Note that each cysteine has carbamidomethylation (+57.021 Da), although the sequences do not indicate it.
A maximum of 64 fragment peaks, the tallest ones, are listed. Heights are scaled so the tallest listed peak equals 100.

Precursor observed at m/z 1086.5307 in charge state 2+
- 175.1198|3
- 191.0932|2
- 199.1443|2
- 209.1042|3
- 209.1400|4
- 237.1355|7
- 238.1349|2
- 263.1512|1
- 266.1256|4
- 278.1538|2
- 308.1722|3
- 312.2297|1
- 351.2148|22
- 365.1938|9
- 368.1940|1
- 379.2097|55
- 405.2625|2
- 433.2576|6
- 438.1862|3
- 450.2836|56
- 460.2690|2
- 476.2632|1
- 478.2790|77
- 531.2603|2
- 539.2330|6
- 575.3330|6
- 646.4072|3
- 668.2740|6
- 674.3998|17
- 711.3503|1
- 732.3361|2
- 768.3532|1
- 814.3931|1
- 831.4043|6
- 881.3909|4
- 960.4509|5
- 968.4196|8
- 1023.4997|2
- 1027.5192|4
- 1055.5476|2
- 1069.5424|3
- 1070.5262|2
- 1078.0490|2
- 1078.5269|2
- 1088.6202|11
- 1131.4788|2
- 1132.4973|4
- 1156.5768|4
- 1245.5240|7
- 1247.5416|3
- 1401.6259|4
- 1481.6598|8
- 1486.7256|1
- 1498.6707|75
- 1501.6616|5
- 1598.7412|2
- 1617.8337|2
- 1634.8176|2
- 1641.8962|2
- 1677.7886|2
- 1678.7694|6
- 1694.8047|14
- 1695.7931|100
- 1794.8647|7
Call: LGAHVPVPGVNYSNVETCMK - confident
Formula: C94H150N26O29S2
Monoisotopic mass: 2171.0503 Da
Error: -1.6 ppm
From protein: Protein translocase subunit SecY (secY, A0ABY3Z3L5)
Protein positions: 30-49
Observed mass: 2171.047 Da
Order not fixed by the main ion series: L1-H4, G9-V10, N14-V15, M19-K20
Assigned peaks: {"478.2790": "b(5)", "1498.6707": "y(13)", "450.2836": "a(5)", "379.2097": "b(4)", "351.2148": "a(4)", "674.3998": "b(7)", "1694.8047": "y(15)", "365.1938": "internal-GAHV", "1481.6598": "y(13)-17", "968.4196": "y(8)", "237.1355": "internal-HV", "1245.5240": "y(10)", "575.3330": "b(6)", "539.2330": "y(4)", "433.2576": "internal-HVPV", "668.2740": "y(5)", "209.1400": "internal-HV-28", "266.1256": "internal-GAH", "881.3909": "y(7)", "1401.6259": "y(12)", "438.1862": "y(3)", "646.4072": "a(7)", "209.1042": "internal-AH", "308.1722": "internal-AHV", "1677.7886": "y(15)-17", "1131.4788": "y(9)", "460.2690": "b(5)-18", "531.2603": "internal-PGVNY", "278.1538": "y(2)", "368.1940": "internal-PGVN"}

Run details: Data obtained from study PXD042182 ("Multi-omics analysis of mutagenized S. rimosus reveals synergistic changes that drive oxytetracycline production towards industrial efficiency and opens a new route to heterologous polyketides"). Sample source (organism): Streptomyces rimosus subsp. rimosus. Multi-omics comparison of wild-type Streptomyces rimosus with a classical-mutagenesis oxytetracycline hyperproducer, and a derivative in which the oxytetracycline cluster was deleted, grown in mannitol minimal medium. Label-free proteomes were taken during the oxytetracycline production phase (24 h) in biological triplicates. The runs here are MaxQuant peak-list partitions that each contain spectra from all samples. Recorded for this sample: material: cells. Digestion: trypsin. What were the spectra measured on? Q Exactive HF. Where isotope peaks gave a fragment's charge, it was converted to its singly charged m/z.